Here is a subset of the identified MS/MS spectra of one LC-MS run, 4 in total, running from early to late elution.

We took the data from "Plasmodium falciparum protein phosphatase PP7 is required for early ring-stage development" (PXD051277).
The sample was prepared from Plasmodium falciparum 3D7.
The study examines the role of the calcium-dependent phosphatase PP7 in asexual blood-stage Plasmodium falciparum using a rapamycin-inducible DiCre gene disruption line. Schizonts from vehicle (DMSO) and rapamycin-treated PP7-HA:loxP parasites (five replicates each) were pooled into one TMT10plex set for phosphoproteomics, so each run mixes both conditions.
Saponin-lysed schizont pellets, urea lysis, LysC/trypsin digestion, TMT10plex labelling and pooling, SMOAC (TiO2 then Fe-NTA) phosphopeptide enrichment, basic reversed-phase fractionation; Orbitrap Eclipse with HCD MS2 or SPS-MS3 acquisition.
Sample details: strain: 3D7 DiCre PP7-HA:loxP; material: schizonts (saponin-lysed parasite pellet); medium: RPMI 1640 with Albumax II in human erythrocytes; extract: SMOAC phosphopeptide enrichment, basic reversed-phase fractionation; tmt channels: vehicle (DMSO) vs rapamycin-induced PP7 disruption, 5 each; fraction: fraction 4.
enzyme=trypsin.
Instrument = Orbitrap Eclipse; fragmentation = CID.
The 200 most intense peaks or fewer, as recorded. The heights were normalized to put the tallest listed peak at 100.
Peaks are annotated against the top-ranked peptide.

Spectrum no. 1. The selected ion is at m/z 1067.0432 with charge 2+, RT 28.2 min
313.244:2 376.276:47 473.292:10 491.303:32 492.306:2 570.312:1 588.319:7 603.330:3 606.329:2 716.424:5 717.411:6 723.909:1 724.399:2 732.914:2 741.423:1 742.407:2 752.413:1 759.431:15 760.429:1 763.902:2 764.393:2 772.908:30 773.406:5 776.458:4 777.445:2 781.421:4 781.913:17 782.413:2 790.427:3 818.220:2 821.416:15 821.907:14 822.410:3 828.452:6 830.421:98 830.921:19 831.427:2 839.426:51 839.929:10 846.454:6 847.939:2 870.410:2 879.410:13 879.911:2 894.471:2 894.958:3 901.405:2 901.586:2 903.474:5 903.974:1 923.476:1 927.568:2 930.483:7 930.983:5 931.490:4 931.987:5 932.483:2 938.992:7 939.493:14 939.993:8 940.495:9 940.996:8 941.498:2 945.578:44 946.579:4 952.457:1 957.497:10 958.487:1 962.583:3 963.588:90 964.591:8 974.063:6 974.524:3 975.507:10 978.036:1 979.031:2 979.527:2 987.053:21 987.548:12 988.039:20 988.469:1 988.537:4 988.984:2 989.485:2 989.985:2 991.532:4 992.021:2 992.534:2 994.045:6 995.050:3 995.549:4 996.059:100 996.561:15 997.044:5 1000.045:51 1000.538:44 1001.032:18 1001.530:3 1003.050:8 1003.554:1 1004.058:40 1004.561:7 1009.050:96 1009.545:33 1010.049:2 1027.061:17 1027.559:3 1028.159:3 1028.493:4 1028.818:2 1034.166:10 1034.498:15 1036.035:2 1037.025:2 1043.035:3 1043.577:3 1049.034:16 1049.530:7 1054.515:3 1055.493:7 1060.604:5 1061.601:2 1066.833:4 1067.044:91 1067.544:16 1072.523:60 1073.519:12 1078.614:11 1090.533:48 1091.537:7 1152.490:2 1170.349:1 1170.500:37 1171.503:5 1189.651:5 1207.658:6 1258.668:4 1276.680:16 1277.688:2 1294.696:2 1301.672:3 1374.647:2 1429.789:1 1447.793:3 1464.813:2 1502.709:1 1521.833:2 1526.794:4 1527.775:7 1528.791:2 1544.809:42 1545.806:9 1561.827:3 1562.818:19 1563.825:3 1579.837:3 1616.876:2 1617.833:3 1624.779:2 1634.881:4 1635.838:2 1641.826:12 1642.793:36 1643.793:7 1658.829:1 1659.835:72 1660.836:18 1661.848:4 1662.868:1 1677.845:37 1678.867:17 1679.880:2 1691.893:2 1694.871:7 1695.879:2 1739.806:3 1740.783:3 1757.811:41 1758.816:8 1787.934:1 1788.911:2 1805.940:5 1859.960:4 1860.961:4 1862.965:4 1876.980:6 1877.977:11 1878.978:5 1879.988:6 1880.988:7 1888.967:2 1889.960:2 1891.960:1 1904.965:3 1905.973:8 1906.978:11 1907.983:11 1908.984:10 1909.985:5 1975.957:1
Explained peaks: y(1) at 376.276; y(2)-H2O at 473.292; y(2) at 491.303; y(2) isotope at 492.306; y(3)-H2O at 588.319; b(4) at 603.330; y(3) at 606.329; b(5)-H2O at 741.423; b(5)-NH3 at 742.407; y(9)-H3PO4++ at 752.413; b(5) at 759.431; b(5) isotope at 760.429; b(10)-H3PO4++ at 772.908; b(10)-H3PO4++ isotope at 773.406; b(6)-H3PO4 at 828.452; b(11)-H3PO4++ at 830.421; b(11)-H3PO4++ isotope at 830.921; b(11)-H3PO4++ 2nd isotope at 831.427; y(11)-H3PO4++ at 846.454; b(11)-H2O++ at 870.410; b(11)++ at 879.410; b(11)++ isotope at 879.911; y(4)-H2O at 945.578; y(4)-H2O isotope at 946.579; b(7)-H3PO4 at 957.497; y(4) at 963.588; y(4) isotope at 964.591; y(5)-H2O at 1060.604; y(5)-H2O isotope at 1061.601; precursor++ at 1067.044; precursor++ isotope at 1067.544; b(8)-H3PO4 at 1072.523; b(8)-H3PO4 isotope at 1073.519; y(5) at 1078.614; b(8)-H2O at 1152.490; b(8) at 1170.500; b(8) isotope at 1171.503; y(6)-H2O at 1189.651; y(6) at 1207.658; y(7)-H3PO4 at 1276.680; y(7)-H3PO4 isotope at 1277.688; y(7) at 1374.647; b(9)-H3PO4 at 1429.789; b(10)-H3PO4 at 1544.809; b(10)-H3PO4 isotope at 1545.806; b(10)-H2O at 1624.779; b(10) at 1642.793; b(10) isotope at 1643.793; b(11)-H3PO4 at 1659.835; b(11)-H3PO4 isotope at 1660.836; b(11)-H3PO4 2nd isotope at 1661.848; y(11)-H3PO4 at 1691.893; b(11)-H2O at 1739.806; b(11)-NH3 at 1740.783; b(11) at 1757.811; b(11) isotope at 1758.816
Plausible peptides: {"(tmt)-NSTARS(ph)EDK(tmt)DDK(tmt)": "95%"}
Mods: a TMT 6/10/11-plex tag on the N-terminus, phosphorylation on S6, a TMT 6/10/11-plex tag on K9 and a TMT 6/10/11-plex tag on K12; Molecular formula: C76[13C]12H149N21[15N]3O34P; Mass error: -0.0 ppm; Intensity explained: 45%; Cleavages seen: 8 of 11; Order taken from the database: N1-A4

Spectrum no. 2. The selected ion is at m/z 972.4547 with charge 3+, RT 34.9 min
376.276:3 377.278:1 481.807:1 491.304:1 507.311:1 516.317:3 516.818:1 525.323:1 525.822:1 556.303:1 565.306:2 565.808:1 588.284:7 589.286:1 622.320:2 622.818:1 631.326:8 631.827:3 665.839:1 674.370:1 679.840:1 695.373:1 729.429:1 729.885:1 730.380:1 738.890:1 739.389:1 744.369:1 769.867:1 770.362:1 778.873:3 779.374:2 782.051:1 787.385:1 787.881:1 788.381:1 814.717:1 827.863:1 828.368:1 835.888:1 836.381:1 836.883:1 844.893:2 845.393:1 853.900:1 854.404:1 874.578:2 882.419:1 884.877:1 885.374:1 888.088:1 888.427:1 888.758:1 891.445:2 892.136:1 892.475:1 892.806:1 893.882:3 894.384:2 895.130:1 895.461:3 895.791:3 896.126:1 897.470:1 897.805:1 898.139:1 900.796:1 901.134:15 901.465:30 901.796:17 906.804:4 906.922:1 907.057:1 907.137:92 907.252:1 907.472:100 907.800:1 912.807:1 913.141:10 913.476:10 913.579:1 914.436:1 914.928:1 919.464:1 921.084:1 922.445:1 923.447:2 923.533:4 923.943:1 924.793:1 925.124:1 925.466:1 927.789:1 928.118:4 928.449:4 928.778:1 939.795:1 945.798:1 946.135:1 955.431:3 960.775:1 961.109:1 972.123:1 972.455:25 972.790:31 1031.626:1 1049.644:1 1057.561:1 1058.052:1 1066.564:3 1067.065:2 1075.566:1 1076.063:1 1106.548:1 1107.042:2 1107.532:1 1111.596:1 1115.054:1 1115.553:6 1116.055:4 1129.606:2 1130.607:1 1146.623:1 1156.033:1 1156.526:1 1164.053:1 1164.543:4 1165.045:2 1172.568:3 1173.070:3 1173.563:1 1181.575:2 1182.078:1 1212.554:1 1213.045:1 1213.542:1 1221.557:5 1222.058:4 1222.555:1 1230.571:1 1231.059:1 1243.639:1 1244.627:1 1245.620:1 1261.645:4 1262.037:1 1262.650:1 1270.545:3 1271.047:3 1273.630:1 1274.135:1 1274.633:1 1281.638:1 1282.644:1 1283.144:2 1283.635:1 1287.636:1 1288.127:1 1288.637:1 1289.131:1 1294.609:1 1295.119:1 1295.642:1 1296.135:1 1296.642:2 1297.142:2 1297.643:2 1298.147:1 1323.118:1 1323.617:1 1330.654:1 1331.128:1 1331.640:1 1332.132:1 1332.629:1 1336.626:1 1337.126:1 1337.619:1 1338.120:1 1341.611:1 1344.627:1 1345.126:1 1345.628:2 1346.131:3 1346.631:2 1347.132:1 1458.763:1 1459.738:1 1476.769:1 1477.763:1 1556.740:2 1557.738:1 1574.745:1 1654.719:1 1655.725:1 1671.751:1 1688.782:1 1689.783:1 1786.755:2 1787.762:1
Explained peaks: y(1) at 376.276; y(1) isotope at 377.278; y(4)++ at 481.807; y(2) at 491.304; y(5)-H3PO4++ at 516.317; y(5)-H3PO4++ isotope at 516.818; y(5)-H2O++ at 556.303; y(5)++ at 565.306; y(5)++ isotope at 565.808; b(3) at 588.284; b(3) isotope at 589.286; b(7)-H2O++ at 622.320; b(7)-H2O++ isotope at 622.818; b(7)++ at 631.326; b(7)++ isotope at 631.827; b(8)-H3PO4++ at 665.839; internal-NDSK(tmt) at 674.370; y(7)++ at 679.840; y(8)-H3PO4++ at 695.373; y(8)++ at 744.369; y(9)-H3PO4++ at 778.873; y(9)-H3PO4++ isotope at 779.374; b(10)-H3PO4++ at 787.385; b(10)-H3PO4++ isotope at 787.881; b(10)-H3PO4++ 2nd isotope at 788.381; y(9)++ at 827.863; y(9)++ isotope at 828.368; b(11)-H3PO4++ at 844.893; b(11)-H3PO4++ isotope at 845.393; b(11)-H2O++ at 884.877; b(11)-H2O++ isotope at 885.374; b(11)++ at 893.882; b(11)++ isotope at 894.384; precursor-H3PO4+++ at 939.795; precursor+++ at 972.455; precursor+++ isotope at 972.790; y(5)-H3PO4 at 1031.626; y(5)-H2O at 1111.596; y(13)-H3PO4++ at 1115.553; y(13)-H3PO4++ isotope at 1116.055; y(5) at 1129.606; y(5) isotope at 1130.607; b(6) at 1146.623; b(14)-H3PO4++ at 1164.053; y(13)++ at 1164.543; y(13)++ isotope at 1165.045; b(15)-H3PO4++ at 1221.557; b(15)-H3PO4++ isotope at 1222.058; b(15)-H3PO4++ 2nd isotope at 1222.555; b(7)-H2O at 1243.639; y(6) at 1244.627; y(6) isotope at 1245.620; b(7) at 1261.645; b(15)-NH3++ at 1262.037; b(7) isotope at 1262.650; b(15)++ at 1270.545; b(15)++ isotope at 1271.047; y(9)-H3PO4 at 1556.740; y(9)-H3PO4 isotope at 1557.738; y(9) at 1654.719; y(9) isotope at 1655.725; b(11)-H3PO4 at 1688.782; b(11)-H3PO4 isotope at 1689.783; b(11) at 1786.755; b(11) isotope at 1787.762
Plausible peptides: {"(tmt)-ENDSK(tmt)NDS(ph)ENDS(ph)K(tmt)NDK(tmt)": "90%"}
Mods: a TMT 6/10/11-plex tag on the N-terminus, a TMT 6/10/11-plex tag on K5, phosphorylation on S8, phosphorylation on S12, a TMT 6/10/11-plex tag on K13 and a TMT 6/10/11-plex tag on K16; Molecular formula: C101[13C]16H193N27[15N]4O50P2; Mass error: +0.6 ppm; Intensity explained: 29%; Cleavages seen: 10 of 15; Order taken from the database: E1-D3, S4-N6, K13-N14

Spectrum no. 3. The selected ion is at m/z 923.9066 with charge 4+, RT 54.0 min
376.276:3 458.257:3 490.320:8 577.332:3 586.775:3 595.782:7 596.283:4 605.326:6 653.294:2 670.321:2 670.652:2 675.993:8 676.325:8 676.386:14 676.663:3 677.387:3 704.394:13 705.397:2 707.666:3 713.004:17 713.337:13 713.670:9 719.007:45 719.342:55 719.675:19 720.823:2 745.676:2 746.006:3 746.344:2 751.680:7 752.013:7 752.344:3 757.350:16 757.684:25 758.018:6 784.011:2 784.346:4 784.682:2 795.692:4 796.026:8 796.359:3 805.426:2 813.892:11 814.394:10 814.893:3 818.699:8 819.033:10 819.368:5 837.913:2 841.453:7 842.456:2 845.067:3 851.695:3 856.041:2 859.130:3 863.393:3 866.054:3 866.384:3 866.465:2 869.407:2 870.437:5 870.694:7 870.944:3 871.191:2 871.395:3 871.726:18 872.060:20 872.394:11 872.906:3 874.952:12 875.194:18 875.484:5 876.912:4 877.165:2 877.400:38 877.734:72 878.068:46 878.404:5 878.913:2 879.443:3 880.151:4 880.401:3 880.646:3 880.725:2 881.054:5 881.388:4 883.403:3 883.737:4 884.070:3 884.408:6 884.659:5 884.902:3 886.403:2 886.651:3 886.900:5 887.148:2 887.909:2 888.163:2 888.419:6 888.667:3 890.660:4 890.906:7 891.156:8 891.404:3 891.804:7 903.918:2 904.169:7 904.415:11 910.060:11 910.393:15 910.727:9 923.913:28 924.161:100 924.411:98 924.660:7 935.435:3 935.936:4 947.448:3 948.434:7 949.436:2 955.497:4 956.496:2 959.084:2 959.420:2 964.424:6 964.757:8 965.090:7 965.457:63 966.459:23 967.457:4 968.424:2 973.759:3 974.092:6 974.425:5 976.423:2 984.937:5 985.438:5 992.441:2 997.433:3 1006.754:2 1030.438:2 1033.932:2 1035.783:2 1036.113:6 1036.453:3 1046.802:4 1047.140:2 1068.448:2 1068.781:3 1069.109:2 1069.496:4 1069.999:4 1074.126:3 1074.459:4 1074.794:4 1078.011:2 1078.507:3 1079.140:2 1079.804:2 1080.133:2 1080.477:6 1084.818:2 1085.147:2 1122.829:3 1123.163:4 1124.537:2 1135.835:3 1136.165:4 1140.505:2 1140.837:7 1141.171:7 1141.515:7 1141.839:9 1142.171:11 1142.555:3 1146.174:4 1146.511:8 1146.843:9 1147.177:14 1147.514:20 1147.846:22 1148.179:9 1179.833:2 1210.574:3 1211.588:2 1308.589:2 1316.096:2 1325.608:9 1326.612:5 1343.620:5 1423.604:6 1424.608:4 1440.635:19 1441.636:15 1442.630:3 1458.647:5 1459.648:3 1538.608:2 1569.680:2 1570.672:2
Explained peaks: y(1) at 376.276; b(2) at 458.257; y(2) at 490.320; a(3) at 577.332; b(3) at 605.326; y(15)+++ at 675.993; y(15)+++ isotope at 676.325; y(4) at 676.386; y(15)+++ 2nd isotope at 676.663; y(4) isotope at 677.387; b(4) at 704.394; b(4) isotope at 705.397; y(16)+++ at 719.007; y(16)+++ isotope at 719.342; y(16)+++ 2nd isotope at 719.675; b(11)-H3PO4++ at 720.823; y(17)+++ at 757.350; y(17)+++ isotope at 757.684; y(17)+++ 2nd isotope at 758.018; b(18)+++ at 784.346; b(18)+++ isotope at 784.682; y(18)+++ at 795.692; y(18)+++ isotope at 796.026; y(18)+++ 2nd isotope at 796.359; y(5) at 805.426; y(12)++ at 813.892; y(12)++ isotope at 814.394; y(12)++ 2nd isotope at 814.893; b(5) at 841.453; b(5) isotope at 842.456; b(13)-H3PO4++ at 863.393; y(13)-H2O++ at 869.407; b(21)+++ at 910.060; b(21)+++ isotope at 910.393; b(21)+++ 2nd isotope at 910.727; precursor++++ at 923.913; precursor++++ isotope at 924.161; precursor++++ 2nd isotope at 924.411; precursor++++ 3rd isotope at 924.660; y(14)++ at 935.435; y(14)++ isotope at 935.936; y(6)-H2O at 947.448; y(6)-NH3 at 948.434; y(6)-NH3 isotope at 949.436; b(6) at 955.497; b(6) isotope at 956.496; y(6) at 965.457; y(6) isotope at 966.459; y(6) 2nd isotope at 967.457; b(15)-H3PO4++ at 984.937; b(15)-H3PO4++ isotope at 985.438; b(15)++ at 1033.932; b(25)+++ at 1068.448; b(25)+++ isotope at 1068.781; b(25)+++ 2nd isotope at 1069.109; y(16)-NH3++ at 1069.496; y(16)-NH3++ isotope at 1069.999; y(16)++ at 1078.011; y(16)++ isotope at 1078.507; y(7) at 1080.477; b(8)-NH3 at 1124.537; b(9)-H3PO4 at 1210.574; b(9)-H3PO4 isotope at 1211.588; b(10)-H3PO4 at 1325.608; b(10)-H3PO4 isotope at 1326.612; b(11)-H3PO4 at 1440.635; b(11)-H3PO4 isotope at 1441.636; b(11)-H3PO4 2nd isotope at 1442.630; b(11) at 1538.608; b(12)-H3PO4 at 1569.680; b(12)-H3PO4 isotope at 1570.672
Plausible peptides: {"(tmt)-NNFVHNGES(ph)DDERNEAGRYVDC(cam)EGENK(tmt)": "99%"}
Mods: a TMT 6/10/11-plex tag on the N-terminus, phosphorylation on S9, carbamidomethylation on C22 and a TMT 6/10/11-plex tag on K27; Molecular formula: C142[13C]8H229N44[15N]2O59PS; Mass error: -0.7 ppm; Intensity explained: 50%; Cleavages seen: 18 of 26; Order taken from the database: N1-N2, G7-S9, N14-E15, A16-R18, Y19-V20, G24-E25

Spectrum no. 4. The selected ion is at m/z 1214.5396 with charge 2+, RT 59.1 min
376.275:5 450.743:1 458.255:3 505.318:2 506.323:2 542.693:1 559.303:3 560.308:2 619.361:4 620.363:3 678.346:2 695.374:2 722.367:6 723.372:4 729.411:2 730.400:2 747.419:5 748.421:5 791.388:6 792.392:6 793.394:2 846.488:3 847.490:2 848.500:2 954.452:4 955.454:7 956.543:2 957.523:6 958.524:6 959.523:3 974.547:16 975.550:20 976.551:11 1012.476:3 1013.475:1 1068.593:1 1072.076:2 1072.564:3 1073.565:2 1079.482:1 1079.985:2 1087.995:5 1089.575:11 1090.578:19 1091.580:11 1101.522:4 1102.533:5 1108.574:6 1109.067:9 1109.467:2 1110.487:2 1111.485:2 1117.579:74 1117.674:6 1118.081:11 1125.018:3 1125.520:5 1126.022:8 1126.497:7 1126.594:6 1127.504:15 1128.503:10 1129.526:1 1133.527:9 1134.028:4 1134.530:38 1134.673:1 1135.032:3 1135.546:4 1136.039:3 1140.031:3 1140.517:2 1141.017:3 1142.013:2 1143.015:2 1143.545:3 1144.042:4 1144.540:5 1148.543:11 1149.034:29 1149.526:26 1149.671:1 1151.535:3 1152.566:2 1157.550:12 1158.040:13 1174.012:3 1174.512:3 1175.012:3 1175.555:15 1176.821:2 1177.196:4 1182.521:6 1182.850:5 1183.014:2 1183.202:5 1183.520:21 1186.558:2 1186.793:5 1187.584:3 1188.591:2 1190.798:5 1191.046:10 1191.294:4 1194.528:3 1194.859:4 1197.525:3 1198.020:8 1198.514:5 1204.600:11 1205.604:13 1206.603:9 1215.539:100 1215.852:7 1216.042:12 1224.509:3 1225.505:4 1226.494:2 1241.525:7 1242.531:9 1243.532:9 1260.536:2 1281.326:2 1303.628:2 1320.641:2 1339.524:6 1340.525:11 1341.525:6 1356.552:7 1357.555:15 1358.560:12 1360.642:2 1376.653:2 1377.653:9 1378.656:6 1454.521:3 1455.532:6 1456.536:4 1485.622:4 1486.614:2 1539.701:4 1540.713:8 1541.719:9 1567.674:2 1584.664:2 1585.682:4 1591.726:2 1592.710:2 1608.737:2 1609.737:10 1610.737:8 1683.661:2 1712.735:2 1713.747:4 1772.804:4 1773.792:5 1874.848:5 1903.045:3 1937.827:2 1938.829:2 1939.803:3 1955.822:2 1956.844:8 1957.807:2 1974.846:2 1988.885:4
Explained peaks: y(1) at 376.275; b(2) at 458.255; y(2) at 505.318; b(3) at 559.303; b(3) isotope at 560.308; y(3) at 619.361; y(3) isotope at 620.363; b(4) at 722.367; b(4) isotope at 723.372; y(4)-H2O at 729.411; y(4)-NH3 at 730.400; y(4) at 747.419; y(4) isotope at 748.421; b(5)-H3PO4 at 791.388; b(5)-H3PO4 isotope at 792.392; b(5)-H3PO4 2nd isotope at 793.394; y(5) at 846.488; y(5) isotope at 847.490; y(5) 2nd isotope at 848.500; b(6)-H3PO4 at 954.452; y(6)-H2O at 956.543; y(6)-NH3 at 957.523; y(6)-NH3 isotope at 958.524; y(6)-NH3 2nd isotope at 959.523; y(6) at 974.547; y(6) isotope at 975.550; y(6) 2nd isotope at 976.551; y(7) at 1089.575; b(8)-H3PO4 at 1126.497; y(8)-NH3 at 1187.584; y(8)-NH3 isotope at 1188.591; y(8) at 1204.600; y(8) isotope at 1205.604; y(8) 2nd isotope at 1206.603; b(9)-H3PO4 at 1241.525; b(9)-H3PO4 isotope at 1242.531; b(9)-H3PO4 2nd isotope at 1243.532; b(10)-H3PO4 at 1356.552; y(10) at 1376.653; b(10) at 1454.521; y(11) at 1539.701; y(11) isotope at 1540.713; y(11) 2nd isotope at 1541.719; y(12)-H3PO4 at 1608.737
Plausible peptides: {"(tmt)-NNTYS(ph)YGDDDQVQNEK(tmt)": "99%"}
Mods: a TMT 6/10/11-plex tag on the N-terminus, phosphorylation on S5 and a TMT 6/10/11-plex tag on K16; Molecular formula: C93[13C]8H153N24[15N]2O41P; Mass error: +0.5 ppm; Intensity explained: 23%; Cleavages seen: 13 of 15; Order taken from the database: N1-N2, G7-D8